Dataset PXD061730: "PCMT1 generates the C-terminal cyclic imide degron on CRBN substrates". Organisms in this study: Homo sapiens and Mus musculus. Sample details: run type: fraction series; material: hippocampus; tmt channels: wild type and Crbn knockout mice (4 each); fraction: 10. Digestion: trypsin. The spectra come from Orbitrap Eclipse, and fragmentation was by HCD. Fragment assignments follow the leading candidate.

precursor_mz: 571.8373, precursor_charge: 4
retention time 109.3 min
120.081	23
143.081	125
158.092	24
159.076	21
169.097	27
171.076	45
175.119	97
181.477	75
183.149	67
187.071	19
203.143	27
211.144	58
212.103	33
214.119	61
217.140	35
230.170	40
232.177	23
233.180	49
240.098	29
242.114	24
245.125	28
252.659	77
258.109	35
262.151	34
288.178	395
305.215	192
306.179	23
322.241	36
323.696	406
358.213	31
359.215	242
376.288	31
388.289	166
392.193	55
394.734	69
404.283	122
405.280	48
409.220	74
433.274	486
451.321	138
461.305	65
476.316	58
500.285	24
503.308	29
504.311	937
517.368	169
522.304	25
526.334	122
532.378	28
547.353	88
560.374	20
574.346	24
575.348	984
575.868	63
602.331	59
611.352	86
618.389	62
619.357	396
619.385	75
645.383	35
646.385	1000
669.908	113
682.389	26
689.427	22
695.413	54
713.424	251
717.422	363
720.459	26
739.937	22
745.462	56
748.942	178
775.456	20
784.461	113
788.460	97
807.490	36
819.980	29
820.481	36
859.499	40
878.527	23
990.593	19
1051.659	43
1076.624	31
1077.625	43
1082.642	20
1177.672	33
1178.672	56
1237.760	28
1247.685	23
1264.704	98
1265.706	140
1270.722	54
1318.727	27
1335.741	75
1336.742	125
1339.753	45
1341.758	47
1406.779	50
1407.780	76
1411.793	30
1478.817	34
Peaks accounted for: 175.119 = y1 +R | 262.151 = y2 +S | 409.220 = y3 +F | 522.304 = y4 +I | 619.357 = y5 +P | 1051.659 = y6 +K(tmtpro) | 526.334 = y6²⁺ | 575.868 = y7²⁺ +V | 1237.760 = y8 +S | 619.385 = y8²⁺ | 669.908 = y9²⁺ +T | 713.424 = y10²⁺ +S | 748.942 = y11²⁺ +A | 784.461 = y12²⁺ +A | 819.980 = y13²⁺ +A | 433.274 = b1 +(tmtpro)-Q | 504.311 = b2 +A | 575.348 = b3 +A | 646.385 = b4 +A | 717.422 = b5 +A | 788.460 = b6 +A | 859.499 = b7 +A | 158.092 = y1-NH3 | 245.125 = y2-NH3 | 392.193 = y3-NH3 | 602.331 = y5-NH3 | 739.937 = y11-H2O²⁺ | 775.456 = y12-H2O²⁺ | 405.280 = a1 | 476.316 = a2 | 547.353 = a3 | 618.389 = a4 | 689.427 = a5 | 143.081 = internal-AA | 159.076 = internal-AS | 183.149 = internal-PI-CO | 211.144 = internal-PI | 214.119 = internal-AAA | 358.213 = internal-PIF | 532.378 = internal-VK(tmtpro) | 720.459 = internal-TSVK(tmtpro) | 120.081 = imm. F | 305.215 = whole tag | 820.481 = y13²⁺ isotope
Candidate: (tmtpro)-QAAAAAASTSVK(tmtpro)PIFSR (almost certain, 99%)
Chemical formula: C89[13C]14H172N24[15N]4O29 | Monoisotopic mass: 2283.3196 Da | Precursor error: +0.2 ppm | Matched intensity: 64% | Cleavages seen: 16 of 16 | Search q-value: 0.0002 | Measured neutral mass: 2283.320 Da | Order not shown by the fragments: none